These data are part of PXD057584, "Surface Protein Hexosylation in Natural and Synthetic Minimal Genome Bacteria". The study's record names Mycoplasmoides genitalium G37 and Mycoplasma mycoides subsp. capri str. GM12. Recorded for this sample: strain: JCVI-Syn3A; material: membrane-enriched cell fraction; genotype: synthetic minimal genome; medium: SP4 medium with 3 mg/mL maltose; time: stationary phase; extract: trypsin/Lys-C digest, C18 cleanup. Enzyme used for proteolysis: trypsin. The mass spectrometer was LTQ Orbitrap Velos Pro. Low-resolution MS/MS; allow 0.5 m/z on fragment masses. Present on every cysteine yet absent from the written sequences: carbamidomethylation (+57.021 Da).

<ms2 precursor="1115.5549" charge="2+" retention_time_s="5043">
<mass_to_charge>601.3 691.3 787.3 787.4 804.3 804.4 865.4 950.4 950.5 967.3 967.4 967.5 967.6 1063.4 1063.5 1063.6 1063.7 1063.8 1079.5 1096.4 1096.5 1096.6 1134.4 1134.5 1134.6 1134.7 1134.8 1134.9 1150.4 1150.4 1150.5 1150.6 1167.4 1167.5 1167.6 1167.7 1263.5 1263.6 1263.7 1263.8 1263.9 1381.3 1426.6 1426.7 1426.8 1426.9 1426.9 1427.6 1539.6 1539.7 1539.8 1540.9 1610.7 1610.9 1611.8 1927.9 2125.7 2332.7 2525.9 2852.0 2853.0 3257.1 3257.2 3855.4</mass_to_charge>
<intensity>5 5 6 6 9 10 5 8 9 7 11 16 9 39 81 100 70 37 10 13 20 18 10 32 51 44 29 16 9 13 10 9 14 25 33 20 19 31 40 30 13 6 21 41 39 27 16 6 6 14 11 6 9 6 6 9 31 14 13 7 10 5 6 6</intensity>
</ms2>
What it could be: {"NNIDYALYEAPTTYGQIGVK": "90%"}
Mods: none | Formula: C101H152N24O33 | Calculated mass: 2229.0954 Da | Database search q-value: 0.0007 | Observed mass: 2229.095 Da
Peak identities:
ion	m/z
y6	601.3
b6	691.3
b7-NH3	787.3
b7	804.4
y8	865.4
b8-NH3	950.5
b8	967.5
y10	1063.6
b9-NH3	1079.5
b9	1096.5
y11	1134.6
b10-NH3	1150.4
b10	1167.6
y12	1263.7
y13	1426.7
y14	1539.7
y15	1610.7
b17	1927.9